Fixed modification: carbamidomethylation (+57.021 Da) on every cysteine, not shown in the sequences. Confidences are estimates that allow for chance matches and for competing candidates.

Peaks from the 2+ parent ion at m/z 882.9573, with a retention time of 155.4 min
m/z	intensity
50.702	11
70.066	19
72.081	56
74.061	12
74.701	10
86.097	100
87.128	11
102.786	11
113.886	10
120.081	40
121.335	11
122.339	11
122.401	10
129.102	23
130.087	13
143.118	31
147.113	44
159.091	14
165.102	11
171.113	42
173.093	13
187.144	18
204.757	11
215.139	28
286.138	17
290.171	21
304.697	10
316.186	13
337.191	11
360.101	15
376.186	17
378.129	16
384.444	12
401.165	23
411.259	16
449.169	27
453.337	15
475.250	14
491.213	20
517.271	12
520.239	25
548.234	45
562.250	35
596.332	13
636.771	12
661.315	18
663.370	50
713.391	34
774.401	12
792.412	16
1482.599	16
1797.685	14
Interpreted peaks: {"70.066": "imm. P", "72.081": "imm. V", "86.097": "imm. L/I", "120.081": "imm. F", "129.102": "y1-H2O", "130.087": "y1-NH3", "143.118": "a2", "147.113": "y1", "171.113": "b2", "286.138": "b3", "290.171": "y2", "376.186": "internal DFI", "378.129": "internal DDF", "401.165": "b4", "491.213": "internal DDFI", "520.239": "a5", "548.234": "b5", "661.315": "b6", "663.370": "y5", "774.401": "y6-H2O", "792.412": "y6"}
First choice: AVDDFIAQLEPYLE(me)K (confidence 90%)
Formula: C82H125N17O26
Monoisotopic mass: 1763.8982 Da
Share of listed intensity explained: 59%
Backbone bonds with an ion: 9 of 14
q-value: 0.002
Order not fixed by the main ion series: A1-V2, A7-L9, P11-L13

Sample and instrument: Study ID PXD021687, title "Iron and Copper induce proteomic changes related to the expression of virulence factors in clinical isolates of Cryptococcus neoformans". Origin (species): Cryptococcus neoformans VNI. The sample: strain: clinical isolate 2807 (VNI); material: cytoplasmic protein extract of yeast cells; medium: minimal medium. Proteolysis: trypsin. Measured on Q Exactive HF.